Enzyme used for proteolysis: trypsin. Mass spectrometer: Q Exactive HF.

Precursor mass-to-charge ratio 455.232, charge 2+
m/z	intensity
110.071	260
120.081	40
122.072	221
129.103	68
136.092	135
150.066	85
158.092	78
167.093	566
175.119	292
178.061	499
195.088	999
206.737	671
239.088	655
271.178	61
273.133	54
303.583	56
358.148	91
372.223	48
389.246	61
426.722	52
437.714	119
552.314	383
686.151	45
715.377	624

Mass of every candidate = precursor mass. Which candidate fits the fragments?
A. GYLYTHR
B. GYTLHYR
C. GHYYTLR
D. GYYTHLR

C, i.e. GHYYTLR. b and y ions that find a matching peak: 2 for A, 2 for B, 7 for C and 2 for D.

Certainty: secure, 99%
Peak identities: 175.12 is y1, 389.25 is y3, 552.31 is y4, 715.38 is y5, 426.72 is y6 2+, 195.09 is b2, 358.15 is b3, 158.09 is y1-NH3, 271.18 is y2-NH3, 372.22 is y3-NH3, 167.09 is a2, 110.07 is Imm-H